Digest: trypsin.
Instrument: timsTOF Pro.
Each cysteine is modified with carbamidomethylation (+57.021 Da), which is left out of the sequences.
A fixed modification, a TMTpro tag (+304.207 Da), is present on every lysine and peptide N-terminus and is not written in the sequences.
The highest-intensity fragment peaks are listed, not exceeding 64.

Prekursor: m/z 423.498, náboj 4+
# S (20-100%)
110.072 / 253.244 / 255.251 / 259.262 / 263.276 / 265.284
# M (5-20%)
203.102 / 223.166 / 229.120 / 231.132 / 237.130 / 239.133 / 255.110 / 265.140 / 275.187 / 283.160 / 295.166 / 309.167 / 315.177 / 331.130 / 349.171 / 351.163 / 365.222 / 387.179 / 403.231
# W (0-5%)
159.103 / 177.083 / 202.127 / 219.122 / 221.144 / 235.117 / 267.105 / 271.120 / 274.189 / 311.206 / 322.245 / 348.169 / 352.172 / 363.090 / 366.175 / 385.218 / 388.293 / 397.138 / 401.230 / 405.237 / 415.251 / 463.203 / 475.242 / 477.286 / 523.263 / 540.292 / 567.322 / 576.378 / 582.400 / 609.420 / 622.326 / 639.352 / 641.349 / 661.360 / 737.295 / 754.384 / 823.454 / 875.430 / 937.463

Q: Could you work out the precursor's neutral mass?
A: The m/z less the proton mass (1.00728), all multiplied by 4, is 1689.963 Da.

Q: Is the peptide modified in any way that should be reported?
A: No modification to report.

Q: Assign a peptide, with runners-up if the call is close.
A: KAEDVHEVR - 99%

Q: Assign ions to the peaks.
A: 110.072 -> immonium H, 274.189 -> y2, 385.218 -> y3-H2O, 403.231 -> y3, 523.263 -> y4-NH3, 540.292 -> y4, 622.326 -> y5-NH3, 639.352 -> y5, 754.384 -> y6

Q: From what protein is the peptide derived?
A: Pyruvate kinase (H671_4g13041, A0A098KXC0), residues 353 to 361 (not unique: other genes encoding it, 2).

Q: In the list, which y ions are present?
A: y2, y3, y4, y5 and y6.